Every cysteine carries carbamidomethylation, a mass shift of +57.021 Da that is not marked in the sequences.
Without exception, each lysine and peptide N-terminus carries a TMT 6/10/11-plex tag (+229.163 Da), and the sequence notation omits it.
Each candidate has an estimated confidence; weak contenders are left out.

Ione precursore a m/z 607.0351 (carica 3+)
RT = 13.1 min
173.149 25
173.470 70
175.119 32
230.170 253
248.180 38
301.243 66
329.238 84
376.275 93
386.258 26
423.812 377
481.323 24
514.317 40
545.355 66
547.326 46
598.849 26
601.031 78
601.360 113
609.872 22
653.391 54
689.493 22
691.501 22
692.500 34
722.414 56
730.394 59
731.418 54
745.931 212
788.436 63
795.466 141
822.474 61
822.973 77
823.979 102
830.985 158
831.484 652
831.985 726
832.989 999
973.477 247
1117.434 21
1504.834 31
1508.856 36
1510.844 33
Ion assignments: 230.170 [intact tag], 301.243 [a(1)], 329.238 [b(1)], 376.275 [y(1)], 386.258 [b(2)], 423.812 [y(3)(2+)], 481.323 [y(4)(2+)], 514.317 [b(3)], 545.355 [y(5)(2+)], 601.031 [p-H2O(3+)], 601.360 [p-H2O(3+) 13C], 609.872 [y(6)(2+)], 653.391 [y(7)(2+)], 722.414 [b(9)(2+)], 730.394 [b(5)], 745.931 [y(9)(2+)], 973.477 [b(7)]
Sequence: VGQSEQDLKK
Posterior probability: 99%
Modified residues: only the fixed ones
Calculated mass: 1818.0819 Da
Intensity explained: 35%
Bonds covered: 8 of 9
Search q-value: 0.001
Organism: Chaetomium thermophilum

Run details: The specimen is from Thermochaetoides thermophila. The sample: strain: CGMCC 3.17990; material: mycelium; medium: CCM medium; time: 3 days growth; temperature: 30, 50 and 55 °C mixed in one TMT set; fraction: 1. The peptides result from digestion with trypsin. Spectra were recorded on Q Exactive Plus using HCD fragmentation.